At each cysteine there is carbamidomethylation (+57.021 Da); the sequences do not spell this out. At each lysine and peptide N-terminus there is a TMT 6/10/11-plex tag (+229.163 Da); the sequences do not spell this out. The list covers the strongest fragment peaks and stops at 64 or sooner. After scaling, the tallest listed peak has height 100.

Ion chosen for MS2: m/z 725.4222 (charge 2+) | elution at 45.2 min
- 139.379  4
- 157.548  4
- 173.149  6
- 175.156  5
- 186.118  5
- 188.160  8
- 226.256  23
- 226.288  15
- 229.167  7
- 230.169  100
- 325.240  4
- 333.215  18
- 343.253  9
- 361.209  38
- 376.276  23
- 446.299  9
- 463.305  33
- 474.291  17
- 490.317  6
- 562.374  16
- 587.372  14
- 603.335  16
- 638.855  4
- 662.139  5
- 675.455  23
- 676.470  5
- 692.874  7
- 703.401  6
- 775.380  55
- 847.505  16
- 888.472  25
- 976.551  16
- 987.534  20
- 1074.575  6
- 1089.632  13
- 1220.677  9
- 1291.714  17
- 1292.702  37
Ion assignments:
376.276 → y1
463.305 → y2
562.374 → y3
675.455 → y4
847.505 → y6
976.551 → y7
1089.632 → y8
361.209 → b1
474.291 → b2
603.335 → b3
775.380 → b5
888.472 → b6
987.534 → b7
1074.575 → b8
333.215 → a1
446.299 → a2
230.169 → intact tag
Possible peptides:
* MLEGDLVSK (0.99)
Modified residues: only the fixed ones | Molecular formula: C58[13C]8H114N12[15N]2O19S | Calculated mass: 1448.8314 Da | Precursor mass error: -1.1 ppm | Explained intensity: 69% | Bonds covered: 7 of 8 | Protein: Tudor domain-containing protein 7 (TDRD7, Q8NHU6) | Order not shown by the fragments: G4-D5

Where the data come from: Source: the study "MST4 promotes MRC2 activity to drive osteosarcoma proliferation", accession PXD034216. Organism(s): Homo sapiens. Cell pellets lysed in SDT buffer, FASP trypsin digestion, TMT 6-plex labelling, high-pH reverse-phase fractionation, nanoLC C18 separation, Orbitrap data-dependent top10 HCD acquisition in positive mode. The sample: strain: SaOS-2; material: osteosarcoma cells; tmt mix: MST4 overexpression and empty vector control, three replicates each. Enzymatic digestion was performed using trypsin. Precursors were fragmented using HCD; instrument: Orbitrap Fusion.